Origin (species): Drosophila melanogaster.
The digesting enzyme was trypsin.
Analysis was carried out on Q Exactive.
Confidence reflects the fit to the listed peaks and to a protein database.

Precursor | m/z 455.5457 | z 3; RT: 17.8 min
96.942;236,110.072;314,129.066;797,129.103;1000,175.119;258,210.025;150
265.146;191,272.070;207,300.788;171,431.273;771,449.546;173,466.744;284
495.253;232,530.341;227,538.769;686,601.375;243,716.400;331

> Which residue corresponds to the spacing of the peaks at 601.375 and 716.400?
The interval measures 115.025 and matches aspartate (D), residue mass 115.027.

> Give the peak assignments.
431.273 [y3] | 538.769 [y10^2] | 716.400 [y6] | 466.744 [y8^2] | 175.119 [y1] | 601.375 [y5] | 495.253 [y9^2] | 530.341 [y4] | 272.070 [b2-NH3] | 449.546 [parent-H2O^3]

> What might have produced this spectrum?
QC(cam)SGSEDAVQKR, probability 0.99

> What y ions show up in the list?
y1, y3, y4, y5, y6, y8, y9 and y10.

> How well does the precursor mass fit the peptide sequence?
Expected m/z 455.5456; deviation +0.2 ppm.